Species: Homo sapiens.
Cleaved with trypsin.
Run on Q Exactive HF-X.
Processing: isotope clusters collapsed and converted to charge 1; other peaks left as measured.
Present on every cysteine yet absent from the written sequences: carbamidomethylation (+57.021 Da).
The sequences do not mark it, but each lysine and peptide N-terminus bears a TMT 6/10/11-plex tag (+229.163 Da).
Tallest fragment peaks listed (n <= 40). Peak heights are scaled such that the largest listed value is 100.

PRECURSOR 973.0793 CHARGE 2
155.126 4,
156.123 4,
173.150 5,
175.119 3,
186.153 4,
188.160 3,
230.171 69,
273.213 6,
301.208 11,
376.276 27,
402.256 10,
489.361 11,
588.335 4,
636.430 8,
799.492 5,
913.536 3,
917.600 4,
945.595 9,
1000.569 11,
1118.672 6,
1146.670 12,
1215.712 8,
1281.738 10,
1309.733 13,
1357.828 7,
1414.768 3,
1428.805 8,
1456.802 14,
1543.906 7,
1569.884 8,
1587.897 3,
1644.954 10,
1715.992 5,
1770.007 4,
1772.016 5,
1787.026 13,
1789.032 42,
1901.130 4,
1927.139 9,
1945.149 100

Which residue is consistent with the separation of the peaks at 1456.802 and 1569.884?
The observed gap, 113.082, agrees with the residue mass of leucine or isoleucine (L/I), 113.084.

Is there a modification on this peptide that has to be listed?
No, there is none to report.

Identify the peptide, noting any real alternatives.
ATWKSNYFLK
Confidence in the match: near certain

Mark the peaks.
precursor 1945.149, tag ion 230.171, y1 376.276, b8 1456.802, b7 1309.733, b6 1146.670, y6 1000.569, y2 489.361, b1 301.208, b2 402.256, y9 1644.954, a7 1281.738, b4 945.595, y3 636.430, a8 1428.805, b9 1569.884, y8 1543.906, y7 1357.828, a1 273.213, a6 1118.672, y4 799.492, a4 917.600, b3 588.335, y5 913.536

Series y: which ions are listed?
y1, y2, y3, y4, y5, y6, y7, y8 and y9.

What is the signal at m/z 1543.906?
What appears at m/z 1543.906 is y8, namely the last 8 residues (WKSNYFLK), charge 1+.

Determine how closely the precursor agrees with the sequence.
With a calculated m/z of 973.0794, the error comes to -0.1 ppm.

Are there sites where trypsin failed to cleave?
The enzyme failed to cut after K4, giving a count of 1.